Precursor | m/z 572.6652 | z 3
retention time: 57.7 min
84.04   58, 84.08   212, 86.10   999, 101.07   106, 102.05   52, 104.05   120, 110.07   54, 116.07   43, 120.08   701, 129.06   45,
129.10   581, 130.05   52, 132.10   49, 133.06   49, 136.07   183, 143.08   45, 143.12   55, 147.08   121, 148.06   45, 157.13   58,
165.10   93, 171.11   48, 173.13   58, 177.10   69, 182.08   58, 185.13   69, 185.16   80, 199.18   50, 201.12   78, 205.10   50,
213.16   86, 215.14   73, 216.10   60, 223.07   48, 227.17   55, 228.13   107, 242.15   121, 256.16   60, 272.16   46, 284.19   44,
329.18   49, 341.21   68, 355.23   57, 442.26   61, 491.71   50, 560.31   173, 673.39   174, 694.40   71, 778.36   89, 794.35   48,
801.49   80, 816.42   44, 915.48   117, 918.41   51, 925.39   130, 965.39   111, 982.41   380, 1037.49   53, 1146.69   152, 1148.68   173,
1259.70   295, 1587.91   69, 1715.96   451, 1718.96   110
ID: GASLKPDFVKIINARS - confident
Mods: none
Elemental formula: C77H130N22O22
Calculated mass: 1714.9730 Da
Mass error: +0.4 ppm
Bond coverage: 8 of 15
Protein: Triosephosphate isomerase (tpi-1, Q10657)
Location: 232-247
Taxon: Caenorhabditis elegans
Order not fixed by the main ion series: G1-A2, P6-F8, I12-S16
Assigned peaks:
84.08: imm K-NH3
86.10: imm L/I
101.07: a2
120.08: imm F
129.06: b2
216.10: b3
272.16: internal ASL
329.18: b4
341.21: internal IIN
560.31: y5
673.39: y6
694.40: y12^2
801.49: y7
816.42: b8
915.48: b9
1259.70: y11
1587.91: y14
1715.96: precursor

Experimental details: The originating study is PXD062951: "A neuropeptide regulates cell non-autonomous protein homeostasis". Sample origin: Caenorhabditis elegans. Experimental condition: material: whole worms (adult hermaphrodites); time: day 2 of adulthood; medium: liquid culture with E. coli OP50; extract: methanol/water/acetic acid peptide extract, delipidated, size-excluded, C18 desalted. Take into account that no protease digestion was applied to these peptides. Source instrument: Q Exactive.